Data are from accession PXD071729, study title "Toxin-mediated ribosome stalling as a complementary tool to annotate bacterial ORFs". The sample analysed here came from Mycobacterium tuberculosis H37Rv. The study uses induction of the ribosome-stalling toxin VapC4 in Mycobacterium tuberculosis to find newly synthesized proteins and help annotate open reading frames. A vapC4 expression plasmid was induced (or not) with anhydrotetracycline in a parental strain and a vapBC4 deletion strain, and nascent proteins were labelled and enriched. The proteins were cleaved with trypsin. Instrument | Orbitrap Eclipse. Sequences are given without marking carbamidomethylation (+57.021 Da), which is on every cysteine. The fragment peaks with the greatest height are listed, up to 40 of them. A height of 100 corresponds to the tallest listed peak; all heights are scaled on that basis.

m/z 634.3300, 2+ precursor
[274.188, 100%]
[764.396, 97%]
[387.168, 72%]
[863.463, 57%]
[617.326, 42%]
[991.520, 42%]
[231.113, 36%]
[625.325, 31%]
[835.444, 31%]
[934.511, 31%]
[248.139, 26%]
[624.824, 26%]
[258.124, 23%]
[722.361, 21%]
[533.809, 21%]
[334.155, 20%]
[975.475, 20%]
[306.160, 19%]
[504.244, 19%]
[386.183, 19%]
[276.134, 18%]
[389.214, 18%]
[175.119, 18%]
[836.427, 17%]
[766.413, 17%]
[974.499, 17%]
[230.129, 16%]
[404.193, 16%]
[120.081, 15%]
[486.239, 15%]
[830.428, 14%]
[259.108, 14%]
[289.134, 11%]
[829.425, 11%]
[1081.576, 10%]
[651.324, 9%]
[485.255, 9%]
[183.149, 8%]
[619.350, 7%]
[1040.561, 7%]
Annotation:
ion	m/z
y1 +R	175.12
y6	651.32
y7 +A	722.36
y8 +I	835.44
y9 +V	934.51
y10 +F	1081.58
b2 +WF	334.16
a2	306.16
precursor-H2O++	625.33
immonium F	120.08
Candidate: WFVIANYGAAR, probability 0.90
Modifications: none
Formula: C61H86N16O14
Mass error: -4.3 ppm
Backbone bonds with an ion: 6 of 10
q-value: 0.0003
Organism: Mycobacterium tuberculosis
Precursor neutral mass: 1266.645 Da
Residues whose order the peaks leave open: N6-A10
Likely also present: QFQVFLDDVR, 2+, precursor 633.83. Ions: y2 274.19, b2 276.13, y3 389.21, b3 404.19, y4 504.24, y5 617.33, y6 764.40, y7 863.46, y8 991.52